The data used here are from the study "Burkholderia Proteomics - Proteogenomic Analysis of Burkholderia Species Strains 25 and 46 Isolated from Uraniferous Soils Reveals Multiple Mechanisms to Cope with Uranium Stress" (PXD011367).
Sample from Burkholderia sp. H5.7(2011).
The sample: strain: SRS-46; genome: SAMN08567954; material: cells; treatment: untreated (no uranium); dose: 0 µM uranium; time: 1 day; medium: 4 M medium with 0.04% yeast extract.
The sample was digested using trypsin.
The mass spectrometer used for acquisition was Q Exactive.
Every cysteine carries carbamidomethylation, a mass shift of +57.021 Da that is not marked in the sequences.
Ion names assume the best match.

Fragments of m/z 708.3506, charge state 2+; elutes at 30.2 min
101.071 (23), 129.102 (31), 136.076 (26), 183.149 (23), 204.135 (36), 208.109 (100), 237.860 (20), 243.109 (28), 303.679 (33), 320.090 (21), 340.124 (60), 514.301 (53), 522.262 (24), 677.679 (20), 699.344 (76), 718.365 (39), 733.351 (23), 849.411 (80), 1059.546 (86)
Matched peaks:
| m/z | ion |
|---|---|
| 204.135 | y2+ |
| 718.365 | y8+ |
| 849.411 | y9+ |
| 1059.546 | y11+ |
| 243.109 | b2+ |
| 129.102 | y1-H2O+ |
| 340.124 | b3-NH3+ |
| 101.071 | a1+ |
| 699.344 | precursor-H2O++ |
Peptide: QNNPIMTGEAGVGK (90%)
Mods: none
Molecular formula: C58H98N18O21S
Theoretical neutral mass: 1414.6875 Da
Intensity explained: 57%
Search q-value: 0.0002
Precursor neutral mass: 1414.687 Da